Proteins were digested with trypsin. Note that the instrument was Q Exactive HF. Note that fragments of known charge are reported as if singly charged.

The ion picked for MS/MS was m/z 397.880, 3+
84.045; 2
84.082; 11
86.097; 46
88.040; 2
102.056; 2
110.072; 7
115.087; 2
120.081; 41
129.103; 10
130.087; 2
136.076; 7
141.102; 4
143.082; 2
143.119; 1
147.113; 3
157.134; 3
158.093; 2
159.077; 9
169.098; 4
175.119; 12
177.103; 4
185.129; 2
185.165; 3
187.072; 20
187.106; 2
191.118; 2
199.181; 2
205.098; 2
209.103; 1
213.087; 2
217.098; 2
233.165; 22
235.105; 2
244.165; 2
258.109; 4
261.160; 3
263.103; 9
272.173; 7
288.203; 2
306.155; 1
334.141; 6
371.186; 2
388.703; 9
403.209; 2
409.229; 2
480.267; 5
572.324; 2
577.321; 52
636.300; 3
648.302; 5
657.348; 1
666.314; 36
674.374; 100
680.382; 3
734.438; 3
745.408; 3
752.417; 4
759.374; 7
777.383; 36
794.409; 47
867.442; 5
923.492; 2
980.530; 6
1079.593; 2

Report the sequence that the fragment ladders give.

With a charge of 3+, the precursor at m/z 397.880 amounts to 1190.618 Da as a neutral molecule.

The y series goes from the C-terminus, and its starting value is water plus a proton (19.018):
y1 175.119: +156.101 = R
y2 272.173: +97.054 = P
y3 409.229: +137.056 = H
y4 480.267: +71.038 = A
y5 577.321: +97.054 = P
y6 674.374: +97.053 = P
y7 745.408: +71.034 = A
Beyond the last y ion, up to the whole peptide (MH+): 446.22 = a stretch that the mass alone does not identify

That gives <gap 446.22>APPAHPR; these steps do not settle the rest.

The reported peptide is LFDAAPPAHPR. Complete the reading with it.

LFDA weighs 446.217, for the gap of 446.22.
The whole peptide comes to 1190.620 Da, against 1190.618 measured.

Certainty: 99%
Ions assigned: [(175.119, "y1+"), (272.173, "y2+"), (409.229, "y3+"), (480.267, "y4+"), (577.321, "y5+"), (674.374, "y6+"), (745.408, "y7+"), (261.160, "b2+"), (158.093, "y1-NH3+"), (657.348, "y6-NH3+"), (233.165, "a2+"), (115.087, "AA-CO internal"), (141.102, "AP-CO internal"), (143.082, "AA internal"), (159.077, "DA-CO internal"), (169.098, "AP internal"), (187.072, "DA internal"), (209.103, "AH internal"), (235.105, "FD-CO internal"), (258.109, "DAA internal"), (263.103, "FD internal"), (306.155, "PAH internal"), (334.141, "FDA internal"), (403.209, "PPAH internal"), (86.097, "L/I immonium"), (88.040, "D immonium"), (110.072, "H immonium"), (120.081, "F immonium")]